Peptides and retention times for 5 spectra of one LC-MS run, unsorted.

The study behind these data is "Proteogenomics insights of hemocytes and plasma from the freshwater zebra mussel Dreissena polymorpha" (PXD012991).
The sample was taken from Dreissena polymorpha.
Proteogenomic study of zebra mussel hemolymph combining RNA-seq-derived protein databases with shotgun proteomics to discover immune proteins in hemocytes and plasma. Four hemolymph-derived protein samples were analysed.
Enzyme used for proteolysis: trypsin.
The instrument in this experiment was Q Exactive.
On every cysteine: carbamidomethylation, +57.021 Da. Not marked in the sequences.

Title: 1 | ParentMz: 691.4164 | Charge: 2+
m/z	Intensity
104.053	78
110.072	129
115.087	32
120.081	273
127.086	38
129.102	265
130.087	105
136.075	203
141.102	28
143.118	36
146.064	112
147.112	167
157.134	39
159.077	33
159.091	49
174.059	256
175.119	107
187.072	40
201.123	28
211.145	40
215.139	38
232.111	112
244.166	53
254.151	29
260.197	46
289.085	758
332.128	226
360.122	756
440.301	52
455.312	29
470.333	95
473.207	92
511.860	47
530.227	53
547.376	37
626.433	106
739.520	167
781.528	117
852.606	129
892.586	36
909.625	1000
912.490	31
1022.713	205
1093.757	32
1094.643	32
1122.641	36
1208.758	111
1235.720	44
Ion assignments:
mz,ion
909.625,y8
289.085,b2
360.122,b3
129.102,y1-H2O
174.059,b1
332.128,a3
1022.713,y9
739.520,y6
147.112,y1
852.606,y7
146.064,a1
1208.758,y11
626.433,y5
130.087,y1-NH3
470.333,y4
473.207,b4
104.053,immonium M
530.227,b5
440.301,internal GLLR
511.860,y9++
260.197,y2
1235.720,b11
187.072,internal DA
211.145,internal PL
547.376,y10++
1122.641,b10
892.586,y8-NH3
159.077,internal DA-CO
1093.757,y10
1094.643,a10
912.490,b8
455.312,y8++
Rank 1: [+42.0106]-MDAIGLLRPLLK [99%]
Elution time: 87.7 minutes

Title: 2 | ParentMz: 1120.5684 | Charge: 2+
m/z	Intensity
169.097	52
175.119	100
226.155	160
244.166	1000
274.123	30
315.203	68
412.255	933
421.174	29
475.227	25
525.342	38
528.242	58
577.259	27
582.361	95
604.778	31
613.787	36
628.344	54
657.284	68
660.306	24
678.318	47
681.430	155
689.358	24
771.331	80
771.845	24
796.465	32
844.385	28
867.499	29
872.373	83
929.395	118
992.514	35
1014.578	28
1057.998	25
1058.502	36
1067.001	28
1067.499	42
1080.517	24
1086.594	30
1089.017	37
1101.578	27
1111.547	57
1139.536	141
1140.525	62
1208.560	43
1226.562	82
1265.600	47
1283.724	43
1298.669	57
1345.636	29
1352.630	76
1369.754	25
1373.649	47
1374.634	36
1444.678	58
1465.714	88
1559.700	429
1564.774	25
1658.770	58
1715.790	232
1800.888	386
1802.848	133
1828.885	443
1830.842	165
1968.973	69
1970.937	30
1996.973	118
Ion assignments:
mz,ion
244.166,y2
412.255,y4
1828.885,b17
1559.700,b14
1800.888,a17
1715.790,b16
226.155,y2-H2O
681.430,y7
1139.536,b10
1996.973,b19
929.395,b8
582.361,y6
872.373,b7
1226.562,b11
771.331,b6
1968.973,a19
657.284,b5
315.203,y3
1658.770,b15
528.242,b4
1444.678,b13
1111.547,precursor-H2O++
169.097,internal PA
678.318,b12-H2O++
1373.649,b12
1208.560,b11-H2O
525.342,y5
613.787,b11++
992.514,y19++
796.465,y8
604.778,b11-H2O++
867.499,y9
1345.636,a12
421.174,internal SFAD
844.385,a7
1014.578,y10
1101.578,y11
771.845,b14-NH3++
Rank 1: [+42.0106]-VDRDENTGPLSFADVGIPAPK [99%]
Elution time: 79.1 minutes

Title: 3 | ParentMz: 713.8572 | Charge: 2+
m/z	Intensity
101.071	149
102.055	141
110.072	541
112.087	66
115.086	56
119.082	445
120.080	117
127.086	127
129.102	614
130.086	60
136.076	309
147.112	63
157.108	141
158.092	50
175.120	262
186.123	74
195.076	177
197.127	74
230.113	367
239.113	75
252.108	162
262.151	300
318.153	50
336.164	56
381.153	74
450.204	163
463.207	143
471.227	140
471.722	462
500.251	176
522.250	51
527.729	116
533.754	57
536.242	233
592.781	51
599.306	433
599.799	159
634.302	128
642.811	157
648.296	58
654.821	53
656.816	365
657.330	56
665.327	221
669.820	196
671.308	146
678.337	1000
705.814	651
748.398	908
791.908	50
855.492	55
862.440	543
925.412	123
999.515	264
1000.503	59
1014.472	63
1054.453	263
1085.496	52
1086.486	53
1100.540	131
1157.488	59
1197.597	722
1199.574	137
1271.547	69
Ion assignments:
mz,ion
748.398,y6
1197.597,y10
862.440,y7
110.072,immonium H
599.306,y10++
230.113,b2
262.151,y2
999.515,y8
175.120,y1
500.251,y8++
101.071,immonium Q
157.108,y1-H2O
102.055,immonium E
1100.540,y9
120.080,immonium F
112.087,immonium R-NH3
336.164,internal PTH
654.821,y11-NH3++
318.153,internal PTH-H2O
158.092,y1-NH3
Rank 1: TQPTHNPIFESR [99%]
Elution time: 31.5 minutes

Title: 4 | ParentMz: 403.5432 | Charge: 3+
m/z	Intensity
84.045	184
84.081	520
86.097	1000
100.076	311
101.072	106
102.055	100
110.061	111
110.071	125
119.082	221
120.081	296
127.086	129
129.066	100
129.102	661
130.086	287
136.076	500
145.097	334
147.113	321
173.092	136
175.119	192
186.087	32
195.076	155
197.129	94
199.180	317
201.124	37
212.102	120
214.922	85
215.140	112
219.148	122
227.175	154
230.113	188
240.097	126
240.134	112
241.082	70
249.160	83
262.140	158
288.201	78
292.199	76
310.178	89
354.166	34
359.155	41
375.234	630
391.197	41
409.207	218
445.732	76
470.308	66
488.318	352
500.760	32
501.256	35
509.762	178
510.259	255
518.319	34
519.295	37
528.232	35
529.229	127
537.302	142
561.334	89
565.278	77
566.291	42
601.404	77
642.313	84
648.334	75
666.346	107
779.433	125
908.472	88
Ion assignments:
mz,ion
86.097,immonium L/I
129.102,y1-H2O
84.081,immonium K-NH3
145.097,a2
147.113,y1
120.081,immonium F
130.086,y1-NH3
510.259,y8-NH3++
409.207,y3
84.045,immonium E-H2O
509.762,y8-H2O++
262.140,y2
537.302,y4
173.092,b2
779.433,y6
666.346,y5
101.072,immonium Q
102.055,immonium E
908.472,y7
445.732,y7-H2O++
648.334,y5-H2O
391.197,y3-H2O
359.155,internal TQE
519.295,y4-H2O
Rank 1: ATQELEKFDK [99%]
Elution time: 27.3 minutes

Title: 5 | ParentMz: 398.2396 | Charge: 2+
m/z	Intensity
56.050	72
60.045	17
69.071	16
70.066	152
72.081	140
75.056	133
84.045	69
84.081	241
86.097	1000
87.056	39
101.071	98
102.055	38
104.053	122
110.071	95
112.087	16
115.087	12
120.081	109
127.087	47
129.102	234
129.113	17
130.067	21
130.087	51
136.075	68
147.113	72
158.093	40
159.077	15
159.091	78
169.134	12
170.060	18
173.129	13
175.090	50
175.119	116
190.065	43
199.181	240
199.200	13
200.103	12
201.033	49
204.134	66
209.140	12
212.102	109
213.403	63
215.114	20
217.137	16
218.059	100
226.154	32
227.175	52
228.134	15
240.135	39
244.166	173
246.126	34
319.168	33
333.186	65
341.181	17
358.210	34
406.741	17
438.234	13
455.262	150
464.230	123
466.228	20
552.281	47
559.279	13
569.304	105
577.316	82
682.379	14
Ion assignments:
mz,ion
86.097,immonium L/I
84.081,immonium K-NH3
199.181,a2
129.102,y1-H2O
244.166,y2
70.066,immonium P
455.262,y4
212.102,internal NP
569.304,y5
147.113,y1
333.186,y6-NH3++
227.175,b2
130.087,y1-NH3
552.281,y5-NH3
87.056,immonium N
358.210,y3
226.154,y2-H2O
341.181,y3-NH3
228.134,y4++
438.234,y4-NH3
Rank 1: LLNPNPK [99%]
Elution time: 23.9 minutes